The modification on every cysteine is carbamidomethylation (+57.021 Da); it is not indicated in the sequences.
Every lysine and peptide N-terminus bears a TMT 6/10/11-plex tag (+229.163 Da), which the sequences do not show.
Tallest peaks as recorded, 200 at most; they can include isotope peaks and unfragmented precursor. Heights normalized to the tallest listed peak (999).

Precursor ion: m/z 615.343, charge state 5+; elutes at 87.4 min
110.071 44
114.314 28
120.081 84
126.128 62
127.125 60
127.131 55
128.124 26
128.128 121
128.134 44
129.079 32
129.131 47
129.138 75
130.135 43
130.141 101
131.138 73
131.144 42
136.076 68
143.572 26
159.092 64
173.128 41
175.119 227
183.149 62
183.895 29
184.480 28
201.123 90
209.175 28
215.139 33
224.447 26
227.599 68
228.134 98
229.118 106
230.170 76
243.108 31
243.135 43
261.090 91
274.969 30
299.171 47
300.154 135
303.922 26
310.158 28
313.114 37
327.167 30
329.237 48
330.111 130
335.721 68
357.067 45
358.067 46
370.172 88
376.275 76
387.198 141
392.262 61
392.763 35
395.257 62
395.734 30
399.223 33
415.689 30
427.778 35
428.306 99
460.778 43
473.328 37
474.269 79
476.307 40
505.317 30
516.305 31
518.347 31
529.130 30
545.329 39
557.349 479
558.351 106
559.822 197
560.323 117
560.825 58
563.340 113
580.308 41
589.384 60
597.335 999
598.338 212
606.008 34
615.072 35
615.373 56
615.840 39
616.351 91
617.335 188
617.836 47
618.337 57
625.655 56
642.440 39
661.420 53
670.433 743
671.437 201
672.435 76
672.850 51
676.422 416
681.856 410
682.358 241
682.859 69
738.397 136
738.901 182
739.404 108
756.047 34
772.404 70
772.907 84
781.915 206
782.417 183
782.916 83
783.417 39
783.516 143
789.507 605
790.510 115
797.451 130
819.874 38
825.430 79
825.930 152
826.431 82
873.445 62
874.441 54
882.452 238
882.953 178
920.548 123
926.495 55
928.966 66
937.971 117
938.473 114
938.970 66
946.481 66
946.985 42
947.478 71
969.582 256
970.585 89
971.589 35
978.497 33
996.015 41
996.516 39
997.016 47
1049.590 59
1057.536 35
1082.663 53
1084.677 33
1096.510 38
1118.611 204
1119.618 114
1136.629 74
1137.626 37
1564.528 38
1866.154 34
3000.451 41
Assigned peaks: 175.119 y1 +R, 661.420 y3 +KE, 395.734 y4^2 +E, 516.305 y6^2 +QI, 559.822 y7^2 +S, 617.335 y8^2 +D, 681.856 y9^2 +E, 738.397 y10^2 +L, 781.915 y11^2 +S, 825.430 y12^2 +S, 882.452 y13^2 +N, 946.481 y14^2 +Q, 996.015 y15^2 +V, 329.237 b1 +V, 428.306 b2 +V, 557.349 b3 +E, 670.433 b4 +L, 783.516 b5 +L, 969.582 b7 +AD, 1082.663 b8 +I, 672.850 y9-H2O^2, 772.907 y11-H2O^2, 873.445 y13-H2O^2, 937.971 y14-NH3^2, 642.440 a4, 300.154 int. LAD, 399.223 int. ADIV, 598.338 int. EKE-H2O, 616.351 int. EKE, 230.170 whole tag, 126.128 tag reporter, 127.125 tag reporter, 127.131 tag reporter, 128.124 tag reporter, 128.128 tag reporter, 128.134 tag reporter, 129.131 tag reporter, 129.138 tag reporter, 130.135 tag reporter, 130.141 tag reporter, 131.138 tag reporter, 131.144 tag reporter, 558.351 b3 M+1, 560.323 y7^2 M+1, 560.825 y7^2 M+2, 617.836 y8^2 M+1, 618.337 y8^2 M+2, 671.437 b4 M+1, 672.435 b4 M+2, 682.358 y9^2 M+1, 682.859 y9^2 M+2, 738.901 y10^2 M+1, 739.404 y10^2 M+2, 782.417 y11^2 M+1, 782.916 y11^2 M+2, 783.417 y11^2 M+3, 825.930 y12^2 M+1, 826.431 y12^2 M+2, 882.953 y13^2 M+1, 938.473 y14-NH3^2 M+1, 938.970 y14-NH3^2 M+2, 946.985 y14^2 M+1, 970.585 b7 M+1, 971.589 b7 M+2, 996.516 y15^2 M+1, 997.016 y15^2 M+2
Rank 1: VVELLADIVQNSSLEDSQIEKER - 0.99
Calculated monoisotopic mass: 3071.6756 Da; Matched intensity: 55%; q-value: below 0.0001; Source protein: Cytochrome b-c1 complex subunit 1, mitochondrial (Uqcrc1, Q9CZ13); Position in protein: 143-165; Species: Mus musculus; Observed mass: 3071.679 Da; Residues whose order the peaks leave open: A6-D7, Q18-I19, K21-E22
Probably mixed in: FVSILMESIPLPDR, charge 3, m/z 616.02; its peaks: 387.198 y3, 476.307 b2, 563.340 b3, 597.335 y5, 676.422 b4, 789.507 b5, 797.451 y7, 920.548 b6, 926.495 y8, 1049.590 b7, 1057.536 y9

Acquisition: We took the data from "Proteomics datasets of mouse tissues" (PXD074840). Biological source: Mus musculus. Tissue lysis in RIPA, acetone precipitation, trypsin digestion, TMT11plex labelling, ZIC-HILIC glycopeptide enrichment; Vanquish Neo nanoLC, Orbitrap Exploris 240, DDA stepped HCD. The enzyme used for digestion was trypsin. Recorded with HCD fragmentation (instrument: Orbitrap Exploris 240).